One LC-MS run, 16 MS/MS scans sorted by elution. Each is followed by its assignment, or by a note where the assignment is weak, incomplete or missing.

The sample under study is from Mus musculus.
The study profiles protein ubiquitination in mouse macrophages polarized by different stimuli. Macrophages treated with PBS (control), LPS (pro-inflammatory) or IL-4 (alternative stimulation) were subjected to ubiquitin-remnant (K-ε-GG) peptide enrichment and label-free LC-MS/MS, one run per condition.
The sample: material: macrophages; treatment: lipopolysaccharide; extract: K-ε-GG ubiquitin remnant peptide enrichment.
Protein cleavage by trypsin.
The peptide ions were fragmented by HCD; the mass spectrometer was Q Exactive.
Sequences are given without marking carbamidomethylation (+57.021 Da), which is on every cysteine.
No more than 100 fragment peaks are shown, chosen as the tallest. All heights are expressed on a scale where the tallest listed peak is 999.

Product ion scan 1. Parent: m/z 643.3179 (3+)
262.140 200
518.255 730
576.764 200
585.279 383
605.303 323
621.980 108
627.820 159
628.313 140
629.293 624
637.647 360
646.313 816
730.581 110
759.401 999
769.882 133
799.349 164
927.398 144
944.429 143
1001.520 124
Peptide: KNM[Oxidation]HSANQK[GG]IQGAQDK [90%]
Matched peaks: [(262.14, "y2"), (518.26, "y5"), (646.31, "y6"), (759.40, "y7"), (1001.52, "y8"), (799.35, "b7"), (927.40, "b8"), (585.28, "b9 2+"), (769.88, "b13 2+"), (628.31, "y6-H2O"), (629.29, "y6-NH3"), (576.76, "b9-NH3 2+"), (621.98, "parent-CH4SO 3+"), (637.65, "parent-NH3 3+")]

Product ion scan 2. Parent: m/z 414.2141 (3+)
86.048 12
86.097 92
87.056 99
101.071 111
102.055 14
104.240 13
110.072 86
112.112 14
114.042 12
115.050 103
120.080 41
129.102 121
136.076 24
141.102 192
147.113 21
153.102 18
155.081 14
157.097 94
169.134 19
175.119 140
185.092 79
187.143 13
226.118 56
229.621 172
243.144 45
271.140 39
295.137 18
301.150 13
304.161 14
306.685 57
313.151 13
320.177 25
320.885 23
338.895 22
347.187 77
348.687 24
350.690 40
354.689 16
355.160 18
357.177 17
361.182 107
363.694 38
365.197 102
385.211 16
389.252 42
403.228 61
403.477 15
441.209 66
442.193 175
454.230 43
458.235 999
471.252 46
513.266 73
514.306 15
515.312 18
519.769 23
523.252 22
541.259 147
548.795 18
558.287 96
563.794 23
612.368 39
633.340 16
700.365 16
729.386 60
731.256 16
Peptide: SPQEVK[GG]PGER [99%]
Matched peaks: [(175.12, "y1"), (304.16, "y2"), (361.18, "y3"), (458.24, "y4"), (229.62, "y4 2+"), (700.37, "y5"), (350.69, "y5 2+"), (185.09, "b2"), (313.15, "b3"), (442.19, "b4"), (541.26, "b5"), (441.21, "y4-NH3"), (519.77, "y8-H2O 2+"), (295.14, "b3-H2O"), (523.25, "b5-H2O"), (157.10, "a2"), (513.27, "a5"), (155.08, "internal PG"), (226.12, "internal PQ"), (355.16, "internal PQE"), (357.18, "internal QEV"), (454.23, "internal PQEV"), (471.25, "internal EVK[GG]"), (101.07, "immonium Q"), (102.06, "immonium E")]

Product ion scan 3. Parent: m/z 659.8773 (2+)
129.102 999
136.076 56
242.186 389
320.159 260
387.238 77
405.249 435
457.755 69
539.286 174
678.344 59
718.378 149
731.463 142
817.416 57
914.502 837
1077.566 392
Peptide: LKYPVSK[GG]QNK [90%]
Matched peaks: [(718.38, "y5"), (914.50, "y7"), (457.76, "y7 2+"), (1077.57, "y8"), (539.29, "y8 2+"), (242.19, "b2"), (405.25, "b3"), (129.10, "y1-H2O"), (387.24, "b3-H2O"), (136.08, "immonium Y")]

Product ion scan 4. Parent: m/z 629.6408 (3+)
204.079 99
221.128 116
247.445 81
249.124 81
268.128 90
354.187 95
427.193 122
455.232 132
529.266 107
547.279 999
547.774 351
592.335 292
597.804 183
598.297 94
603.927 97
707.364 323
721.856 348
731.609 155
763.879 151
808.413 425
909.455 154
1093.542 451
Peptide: DSK[GG]TFTPSTTDTSTRK [90%]
Matched peaks: [(592.34, "y5"), (707.36, "y6"), (354.19, "y6 2+"), (808.41, "y7"), (909.46, "y8"), (455.23, "y8 2+"), (1093.54, "y10"), (547.28, "y10 2+"), (597.80, "y11 2+"), (721.86, "y13 2+"), (427.19, "b3-H2O"), (221.13, "internal TF-CO"), (249.12, "internal TF")]

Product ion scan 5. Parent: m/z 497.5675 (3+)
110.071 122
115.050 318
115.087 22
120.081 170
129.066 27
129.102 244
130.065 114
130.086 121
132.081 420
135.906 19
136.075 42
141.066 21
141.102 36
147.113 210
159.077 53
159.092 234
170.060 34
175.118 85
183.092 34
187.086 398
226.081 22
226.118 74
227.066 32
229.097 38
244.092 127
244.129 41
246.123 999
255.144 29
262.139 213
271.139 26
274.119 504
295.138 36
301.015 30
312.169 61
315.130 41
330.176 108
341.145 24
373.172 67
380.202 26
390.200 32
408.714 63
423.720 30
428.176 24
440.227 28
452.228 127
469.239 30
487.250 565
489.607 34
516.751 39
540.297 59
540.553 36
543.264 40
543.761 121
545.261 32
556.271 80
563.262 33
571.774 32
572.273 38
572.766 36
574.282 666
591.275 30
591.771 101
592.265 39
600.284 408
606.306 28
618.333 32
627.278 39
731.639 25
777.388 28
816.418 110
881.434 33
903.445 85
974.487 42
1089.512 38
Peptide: SWQDASK[GG]SPQDK [99%]
Matched peaks: [(147.11, "y1"), (262.14, "y2"), (390.20, "y3"), (487.25, "y4"), (244.13, "y4 2+"), (574.28, "y5"), (816.42, "y6"), (408.71, "y6 2+"), (903.45, "y7"), (452.23, "y7 2+"), (974.49, "y8"), (1089.51, "y9"), (545.26, "y9 2+"), (274.12, "b2"), (129.10, "y1-H2O"), (130.09, "y1-NH3"), (373.17, "y3-NH3"), (187.09, "y3-NH3 2+"), (469.24, "y4-H2O"), (556.27, "y5-H2O"), (600.28, "y10-H2O 2+"), (246.12, "a2"), (141.07, "internal AS-H2O"), (159.08, "internal AS"), (226.12, "internal PQ"), (244.09, "internal QD"), (315.13, "internal QDA"), (330.18, "internal SK[GG]"), (341.15, "internal PQD"), (428.18, "internal SPQD"), (159.09, "immonium W")]

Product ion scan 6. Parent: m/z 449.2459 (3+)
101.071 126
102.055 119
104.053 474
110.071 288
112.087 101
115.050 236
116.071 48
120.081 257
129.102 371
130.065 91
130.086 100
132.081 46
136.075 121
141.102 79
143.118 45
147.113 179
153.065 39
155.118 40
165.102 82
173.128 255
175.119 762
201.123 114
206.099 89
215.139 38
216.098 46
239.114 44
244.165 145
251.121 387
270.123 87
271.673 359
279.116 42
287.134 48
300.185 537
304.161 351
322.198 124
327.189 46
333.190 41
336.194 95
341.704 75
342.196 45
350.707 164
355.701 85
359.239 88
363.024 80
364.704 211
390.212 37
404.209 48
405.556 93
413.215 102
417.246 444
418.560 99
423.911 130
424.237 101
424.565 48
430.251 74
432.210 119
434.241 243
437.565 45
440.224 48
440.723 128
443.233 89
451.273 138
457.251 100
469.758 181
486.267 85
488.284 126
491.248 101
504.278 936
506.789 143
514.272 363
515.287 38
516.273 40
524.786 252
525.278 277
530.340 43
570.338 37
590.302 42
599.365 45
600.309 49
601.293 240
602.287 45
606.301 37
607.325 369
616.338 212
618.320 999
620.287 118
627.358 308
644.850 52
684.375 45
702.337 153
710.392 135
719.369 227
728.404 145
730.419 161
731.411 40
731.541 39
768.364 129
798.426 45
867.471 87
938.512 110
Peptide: RK[GG]DLTNSLER [99%]
Matched peaks: [(175.12, "y1"), (304.16, "y2"), (417.25, "y3"), (504.28, "y4"), (618.32, "y5"), (719.37, "y6"), (514.27, "b3"), (627.36, "b4"), (728.40, "b5"), (364.70, "b5 2+"), (287.13, "y2-NH3"), (486.27, "y4-H2O"), (600.31, "y5-H2O"), (601.29, "y5-NH3"), (702.34, "y6-NH3"), (710.39, "b5-H2O"), (355.70, "b5-H2O 2+"), (413.22, "b6-NH3 2+"), (599.37, "a4"), (102.06, "immonium E"), (112.09, "immonium R-NH3")]

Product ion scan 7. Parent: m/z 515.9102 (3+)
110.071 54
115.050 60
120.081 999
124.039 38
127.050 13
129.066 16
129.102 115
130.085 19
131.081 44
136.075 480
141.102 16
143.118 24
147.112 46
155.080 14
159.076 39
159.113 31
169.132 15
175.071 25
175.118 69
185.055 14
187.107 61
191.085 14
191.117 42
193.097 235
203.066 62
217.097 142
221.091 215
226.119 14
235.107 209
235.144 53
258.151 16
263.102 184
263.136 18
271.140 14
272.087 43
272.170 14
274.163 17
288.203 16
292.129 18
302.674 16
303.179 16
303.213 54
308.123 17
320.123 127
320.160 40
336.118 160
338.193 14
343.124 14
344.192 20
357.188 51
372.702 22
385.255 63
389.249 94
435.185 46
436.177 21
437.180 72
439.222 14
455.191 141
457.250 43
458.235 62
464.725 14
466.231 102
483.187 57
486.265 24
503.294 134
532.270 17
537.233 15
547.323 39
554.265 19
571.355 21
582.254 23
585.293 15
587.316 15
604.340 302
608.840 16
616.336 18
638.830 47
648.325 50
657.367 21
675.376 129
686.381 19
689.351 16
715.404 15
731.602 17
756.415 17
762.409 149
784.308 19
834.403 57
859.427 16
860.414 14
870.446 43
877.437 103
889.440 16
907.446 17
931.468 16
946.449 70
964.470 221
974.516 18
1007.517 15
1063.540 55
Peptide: FDGYVSDSATNK[GG]K [99%]
Matched peaks: [(147.11, "y1"), (389.25, "y2"), (503.29, "y3"), (604.34, "y4"), (302.67, "y4 2+"), (675.38, "y5"), (338.19, "y5 2+"), (762.41, "y6"), (877.44, "y7"), (439.22, "y7 2+"), (964.47, "y8"), (1063.54, "y9"), (532.27, "y9 2+"), (263.10, "b2"), (320.12, "b3"), (483.19, "b4"), (582.25, "b5"), (784.31, "b7"), (129.10, "y1-H2O"), (130.09, "y1-NH3"), (486.27, "y3-NH3"), (587.32, "y4-NH3"), (657.37, "y5-H2O"), (372.70, "y6-H2O 2+"), (859.43, "y7-H2O"), (860.41, "y7-NH3"), (946.45, "y8-H2O"), (235.11, "a2"), (292.13, "a3"), (455.19, "a4"), (131.08, "internal SA-CO"), (159.08, "internal SA"), (159.11, "internal VS-CO"), (175.07, "internal SD-CO"), (185.06, "internal SD-H2O"), (187.11, "internal VS"), (193.10, "internal GY-CO"), (203.07, "internal SD"), (221.09, "internal GY"), (235.14, "internal YV-CO"), (263.14, "internal YV"), (320.16, "internal GYV"), (336.12, "internal DGY"), (357.19, "internal NK[GG]"), (435.19, "internal DGYV"), (458.24, "internal TNK[GG]"), (120.08, "immonium F"), (136.08, "immonium Y")]

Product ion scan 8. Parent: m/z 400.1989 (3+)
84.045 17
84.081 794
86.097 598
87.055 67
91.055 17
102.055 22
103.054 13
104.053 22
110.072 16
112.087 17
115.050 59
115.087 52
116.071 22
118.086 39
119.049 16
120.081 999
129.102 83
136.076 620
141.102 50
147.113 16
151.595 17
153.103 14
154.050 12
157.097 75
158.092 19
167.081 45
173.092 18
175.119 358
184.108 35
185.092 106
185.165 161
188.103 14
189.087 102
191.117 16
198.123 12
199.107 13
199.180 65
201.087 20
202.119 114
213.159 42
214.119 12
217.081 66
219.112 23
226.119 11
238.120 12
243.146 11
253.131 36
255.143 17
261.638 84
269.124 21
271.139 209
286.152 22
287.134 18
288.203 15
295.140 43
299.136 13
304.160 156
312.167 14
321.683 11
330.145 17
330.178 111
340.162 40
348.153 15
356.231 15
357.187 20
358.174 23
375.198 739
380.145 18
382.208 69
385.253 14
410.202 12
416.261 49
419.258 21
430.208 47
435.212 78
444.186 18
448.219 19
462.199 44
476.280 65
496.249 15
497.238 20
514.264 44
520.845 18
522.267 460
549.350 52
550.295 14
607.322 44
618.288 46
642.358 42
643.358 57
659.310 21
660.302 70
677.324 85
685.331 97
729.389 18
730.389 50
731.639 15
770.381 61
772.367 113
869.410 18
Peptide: SK[GG]PSYFAER [98%]
Matched peaks: [(175.12, "y1"), (304.16, "y2"), (375.20, "y3"), (188.10, "y3 2+"), (522.27, "y4"), (261.64, "y4 2+"), (685.33, "y5"), (772.37, "y6"), (869.41, "y7"), (435.21, "y7 2+"), (330.18, "b2"), (214.12, "b3 2+"), (514.26, "b4"), (677.32, "b5"), (448.22, "b7 2+"), (158.09, "y1-NH3"), (286.15, "y2-H2O"), (287.13, "y2-NH3"), (357.19, "y3-H2O"), (358.17, "y3-NH3"), (312.17, "b2-H2O"), (410.20, "b3-NH3"), (496.25, "b4-H2O"), (497.24, "b4-NH3"), (659.31, "b5-H2O"), (660.30, "b5-NH3"), (157.10, "internal PS-CO"), (167.08, "internal PS-H2O"), (173.09, "internal AE-CO"), (185.09, "internal PS"), (191.12, "internal FA-CO"), (201.09, "internal AE"), (219.11, "internal FA"), (330.15, "internal PSY-H2O"), (348.15, "internal PSY"), (84.05, "immonium E-H2O"), (102.06, "immonium E"), (112.09, "immonium R-NH3"), (120.08, "immonium F"), (136.08, "immonium Y")]

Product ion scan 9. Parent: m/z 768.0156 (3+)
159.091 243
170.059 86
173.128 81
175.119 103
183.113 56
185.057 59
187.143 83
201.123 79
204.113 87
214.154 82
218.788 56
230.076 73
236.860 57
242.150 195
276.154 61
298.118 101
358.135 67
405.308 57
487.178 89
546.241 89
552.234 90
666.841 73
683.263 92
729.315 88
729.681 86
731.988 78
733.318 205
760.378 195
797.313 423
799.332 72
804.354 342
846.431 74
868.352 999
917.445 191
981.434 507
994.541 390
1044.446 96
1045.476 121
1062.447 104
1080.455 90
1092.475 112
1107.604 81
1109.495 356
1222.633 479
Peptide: DNQEK[GG]YSTIQIANMM[Oxidation]EEK [90%]; DNQEK[GG]YSTIQIANM[Oxidation]MEEK [5%]
The peaks do not settle the modification site.
Matched peaks (best match): [(276.15, "y2"), (552.23, "y4"), (797.31, "y6"), (868.35, "y7"), (981.43, "y8"), (1109.50, "y9"), (230.08, "b2"), (358.14, "b3"), (487.18, "b4"), (729.32, "b5"), (1080.46, "b8"), (733.32, "y6-CH4SO"), (804.35, "y7-CH4SO"), (1092.48, "y9-NH3"), (546.24, "y9-H2O 2+"), (1062.45, "b8-H2O"), (214.15, "internal IQ-CO"), (242.15, "internal IQ")]

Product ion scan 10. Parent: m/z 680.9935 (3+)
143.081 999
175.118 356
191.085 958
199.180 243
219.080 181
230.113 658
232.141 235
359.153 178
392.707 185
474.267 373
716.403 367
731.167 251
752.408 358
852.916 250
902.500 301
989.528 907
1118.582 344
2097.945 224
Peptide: SMTQEAFQESSVK[GG]ELGR [99%]
Matched peaks: [(175.12, "y1"), (232.14, "y2"), (474.27, "y4"), (716.40, "y5"), (902.50, "y7"), (989.53, "y8"), (1118.58, "y9"), (219.08, "b2"), (852.92, "y14-NH3 2+"), (191.09, "a2"), (230.11, "internal TQ"), (359.15, "internal TQE")]

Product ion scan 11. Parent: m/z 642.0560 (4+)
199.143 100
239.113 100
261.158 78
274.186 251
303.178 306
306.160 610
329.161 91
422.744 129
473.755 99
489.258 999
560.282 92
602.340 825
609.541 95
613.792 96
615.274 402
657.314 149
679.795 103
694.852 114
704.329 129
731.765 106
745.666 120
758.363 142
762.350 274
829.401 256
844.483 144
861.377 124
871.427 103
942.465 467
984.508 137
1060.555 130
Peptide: HTVKFEEQDDFESEK[GG]LWQR [90%]
Matched peaks: [(303.18, "y2"), (489.26, "y3"), (602.34, "y4"), (844.48, "y5"), (422.74, "y5 2+"), (1060.56, "y7"), (239.11, "b2"), (871.43, "b7"), (615.27, "b10 2+"), (861.38, "b14 2+"), (679.80, "b11-H2O 2+")]

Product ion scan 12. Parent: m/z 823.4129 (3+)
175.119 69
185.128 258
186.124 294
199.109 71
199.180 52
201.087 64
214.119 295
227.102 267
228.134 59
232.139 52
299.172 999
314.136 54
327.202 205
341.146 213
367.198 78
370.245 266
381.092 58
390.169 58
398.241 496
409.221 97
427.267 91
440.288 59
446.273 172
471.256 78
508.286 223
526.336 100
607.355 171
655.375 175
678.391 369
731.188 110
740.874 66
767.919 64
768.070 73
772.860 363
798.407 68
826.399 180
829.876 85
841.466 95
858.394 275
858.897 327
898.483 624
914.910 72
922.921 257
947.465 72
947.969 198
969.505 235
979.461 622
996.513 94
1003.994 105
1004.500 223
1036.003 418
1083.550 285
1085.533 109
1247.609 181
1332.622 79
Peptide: AINVLLEGNPDTHSWEM[Oxidation]VGKK[GG] [55%]; AINVLLEGNPDTHSWEM[Oxidation]VGK[GG]K [45%]
The peaks do not settle the modification site.
Matched peaks (best match): [(446.27, "y3"), (1332.62, "y10"), (772.86, "y12 2+"), (829.88, "y13 2+"), (858.39, "y14 2+"), (922.92, "y15 2+"), (979.46, "y16 2+"), (1036.00, "y17 2+"), (1085.53, "y18 2+"), (185.13, "b2"), (299.17, "b3"), (398.24, "b4"), (826.40, "y14-CH4SO 2+"), (947.47, "y16-CH4SO 2+"), (1003.99, "y17-CH4SO 2+"), (370.25, "a4"), (314.14, "internal PDT"), (327.20, "internal INV"), (440.29, "internal INVL"), (858.90, "y14 2+ isotope"), (1004.50, "y17-CH4SO 2+ isotope")]

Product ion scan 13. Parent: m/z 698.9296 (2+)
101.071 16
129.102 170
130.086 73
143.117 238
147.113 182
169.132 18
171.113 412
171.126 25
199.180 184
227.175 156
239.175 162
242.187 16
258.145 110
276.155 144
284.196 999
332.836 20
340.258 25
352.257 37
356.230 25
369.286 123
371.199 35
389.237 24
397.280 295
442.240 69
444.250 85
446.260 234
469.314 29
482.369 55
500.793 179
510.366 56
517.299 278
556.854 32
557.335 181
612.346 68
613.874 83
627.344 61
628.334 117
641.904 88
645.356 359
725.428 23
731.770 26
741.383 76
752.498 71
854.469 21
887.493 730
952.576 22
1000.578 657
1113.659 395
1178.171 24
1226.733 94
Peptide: GLLLLK[GG]QAGLEK [99%]
Matched peaks: [(147.11, "y1"), (276.16, "y2"), (389.24, "y3"), (446.26, "y4"), (517.30, "y5"), (645.36, "y6"), (887.49, "y7"), (444.25, "y7 2+"), (1000.58, "y8"), (500.79, "y8 2+"), (1113.66, "y9"), (557.34, "y9 2+"), (613.87, "y10 2+"), (171.11, "b2"), (284.20, "b3"), (397.28, "b4"), (510.37, "b5"), (752.50, "b6"), (129.10, "y1-H2O"), (130.09, "y1-NH3"), (258.15, "y2-H2O"), (627.34, "y6-H2O"), (628.33, "y6-NH3"), (143.12, "a2"), (369.29, "a4"), (482.37, "a5"), (199.18, "internal LL-CO"), (227.18, "internal LL"), (340.26, "internal LLL"), (356.23, "internal LK[GG]"), (442.24, "internal K[GG]QA"), (469.31, "internal LLK[GG]"), (101.07, "immonium Q")]

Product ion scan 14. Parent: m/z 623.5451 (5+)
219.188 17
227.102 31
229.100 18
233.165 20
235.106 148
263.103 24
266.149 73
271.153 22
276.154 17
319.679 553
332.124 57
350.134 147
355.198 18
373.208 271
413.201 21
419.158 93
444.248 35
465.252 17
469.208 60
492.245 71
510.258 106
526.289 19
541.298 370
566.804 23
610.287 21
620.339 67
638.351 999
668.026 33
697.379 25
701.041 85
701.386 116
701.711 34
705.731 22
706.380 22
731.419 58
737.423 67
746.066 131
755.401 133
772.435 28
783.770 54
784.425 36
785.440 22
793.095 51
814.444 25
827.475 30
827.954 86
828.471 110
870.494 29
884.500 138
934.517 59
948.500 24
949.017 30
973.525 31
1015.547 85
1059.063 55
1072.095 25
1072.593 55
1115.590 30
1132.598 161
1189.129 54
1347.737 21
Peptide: FSDFLGLHSKLASKYLHVGYIVPPAPEK [90%]
Matched peaks: [(276.15, "y2"), (373.21, "y3"), (444.25, "y4"), (541.30, "y5"), (271.15, "y5 2+"), (638.35, "y6"), (319.68, "y6 2+"), (737.42, "y7"), (235.11, "b2"), (350.13, "b3"), (610.29, "b5"), (701.04, "b19 3+"), (755.40, "b20 3+"), (1189.13, "b21 2+"), (793.10, "b21 3+"), (355.20, "y3-H2O"), (620.34, "y6-H2O"), (332.12, "b3-H2O"), (227.10, "internal PE"), (263.10, "internal DF"), (266.15, "internal PPA"), (492.25, "internal PPAPE")]

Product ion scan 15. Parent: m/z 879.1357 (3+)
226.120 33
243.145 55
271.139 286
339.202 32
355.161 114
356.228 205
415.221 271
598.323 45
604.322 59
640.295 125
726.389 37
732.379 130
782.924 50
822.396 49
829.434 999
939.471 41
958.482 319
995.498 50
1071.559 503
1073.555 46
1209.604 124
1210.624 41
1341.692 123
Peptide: LK[GG]PEQLGDISVGNVLEPGAGAVMAR [90%]
Matched peaks: [(604.32, "y6"), (732.38, "y8"), (829.43, "y9"), (415.22, "y9 2+"), (958.48, "y10"), (1071.56, "y11"), (1341.69, "y14"), (356.23, "b2"), (598.32, "b10 2+"), (782.92, "b14 2+"), (339.20, "b2-NH3"), (226.12, "internal PGA"), (271.14, "internal VGN"), (355.16, "internal PEQ"), (640.30, "internal PEQLGD")]

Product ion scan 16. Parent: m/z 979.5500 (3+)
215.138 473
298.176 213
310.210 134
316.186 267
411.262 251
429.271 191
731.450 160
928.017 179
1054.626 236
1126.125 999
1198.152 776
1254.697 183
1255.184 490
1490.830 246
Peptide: TLTLLGSPADISAATEK[GG]VSQGLGLRPVK [90%]
Matched peaks: [(1054.63, "y10"), (928.02, "y17 2+"), (1126.13, "y21 2+"), (1198.15, "y23 2+"), (1254.70, "y24 2+"), (215.14, "b2"), (316.19, "b3"), (429.27, "b4"), (298.18, "b3-H2O"), (411.26, "b4-H2O")]